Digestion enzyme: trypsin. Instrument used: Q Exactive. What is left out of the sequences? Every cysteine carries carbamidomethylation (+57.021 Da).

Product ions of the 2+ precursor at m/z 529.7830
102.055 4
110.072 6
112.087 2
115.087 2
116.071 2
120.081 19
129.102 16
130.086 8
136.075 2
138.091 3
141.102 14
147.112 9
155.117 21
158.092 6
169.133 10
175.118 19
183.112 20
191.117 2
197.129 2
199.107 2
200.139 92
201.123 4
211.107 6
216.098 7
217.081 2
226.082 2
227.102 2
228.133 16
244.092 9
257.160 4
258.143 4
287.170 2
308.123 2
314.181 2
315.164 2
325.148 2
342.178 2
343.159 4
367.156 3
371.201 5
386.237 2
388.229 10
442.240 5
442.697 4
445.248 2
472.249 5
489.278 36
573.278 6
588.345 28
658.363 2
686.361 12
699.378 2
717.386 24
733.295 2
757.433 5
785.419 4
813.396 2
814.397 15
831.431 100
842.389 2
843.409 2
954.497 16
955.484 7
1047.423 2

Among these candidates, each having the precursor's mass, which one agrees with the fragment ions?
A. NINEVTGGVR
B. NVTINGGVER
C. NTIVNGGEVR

A
Matched b and y ions: 8 for A, 2 for B and 2 for C.

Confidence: 0.99
Ion assignments:
| m/z | ion |
|---|---|
| 102.055 | E immonium |
| 112.087 | R-17 immonium |
| 158.092 | y1-17 |
| 175.118 | y1 |
| 183.112 | int(VT-18) |
| 200.139 | a2 |
| 201.123 | int(VT) |
| 211.107 | b2-17 |
| 216.098 | int(TGG) |
| 226.082 | int(NE-18) |
| 228.133 | b2 |
| 244.092 | int(NE) |
| 257.160 | y2-17 |
| 258.143 | int(VTG) |
| 314.181 | a3 |
| 315.164 | int(VTGG) |
| 325.148 | b3-17 |
| 342.178 | b3 |
| 343.159 | int(NEV) |
| 371.201 | y4-17 |
| 388.229 | y4 |
| 472.249 | y5-17 |
| 489.278 | y5 |
| 588.345 | y6 |
| 699.378 | y7-18 |
| 717.386 | y7 |
| 814.397 | y8-17 |
| 831.431 | y8 |